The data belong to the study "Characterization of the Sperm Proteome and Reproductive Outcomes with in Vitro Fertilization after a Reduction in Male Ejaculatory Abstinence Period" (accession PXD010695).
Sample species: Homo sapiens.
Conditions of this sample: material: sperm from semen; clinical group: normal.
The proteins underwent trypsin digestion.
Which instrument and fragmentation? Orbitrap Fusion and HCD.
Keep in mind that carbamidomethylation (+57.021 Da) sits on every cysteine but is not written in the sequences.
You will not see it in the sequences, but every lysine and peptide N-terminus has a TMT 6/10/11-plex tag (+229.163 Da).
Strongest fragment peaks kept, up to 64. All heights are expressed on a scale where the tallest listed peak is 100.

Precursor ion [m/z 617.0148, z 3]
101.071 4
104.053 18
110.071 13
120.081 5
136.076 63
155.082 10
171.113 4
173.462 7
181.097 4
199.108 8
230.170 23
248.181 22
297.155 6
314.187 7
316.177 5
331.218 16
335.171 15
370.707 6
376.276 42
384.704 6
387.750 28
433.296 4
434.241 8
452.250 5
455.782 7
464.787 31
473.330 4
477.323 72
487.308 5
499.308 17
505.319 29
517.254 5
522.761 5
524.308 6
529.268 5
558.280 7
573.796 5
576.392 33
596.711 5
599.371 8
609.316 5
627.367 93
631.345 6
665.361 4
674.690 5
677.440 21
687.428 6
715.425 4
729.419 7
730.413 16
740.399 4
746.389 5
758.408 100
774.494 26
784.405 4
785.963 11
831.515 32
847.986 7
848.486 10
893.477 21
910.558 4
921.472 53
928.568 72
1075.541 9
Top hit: TPAQMYPGPTVTK [0.99]
Modified residues: only the fixed ones
Molecular formula: C78[13C]8H139N17[15N]2O23S
Calculated monoisotopic mass: 1848.0221 Da
Matched intensity: 77%
Protein: IQ domain-containing protein N (IQCN, Q9H0B3)
Residues: 377-389
Species: Homo sapiens
Measured neutral mass: 1848.023 Da
Order not shown by the fragments: P2-A3
Matched peaks:
b(5) 758.408
b(4) 627.367
y(2) 477.323
y(7) 928.568
immonium Y 136.076
b(6) 921.472
y(1) 376.276
y(3) 576.392
y(6) 831.515
y(7)(2+) 464.787
y(5)(2+) 387.750
y(5) 774.494
intact tag 230.170
y(4) 677.440
a(6) 893.477
immonium M 104.053
b(3) 499.308
b(1) 331.218
a(5) 730.413
int. PG 155.082
b(8) 1075.541
int. PT 199.108
a(4) 599.371
y(7)-18(2+) 455.782
int. PAQ 297.155
int. PGPTV 452.250
int. PT-28 171.113
b(5)-18 740.399
immonium Q 101.071
y(7)-18 910.558
int. PT-18 181.097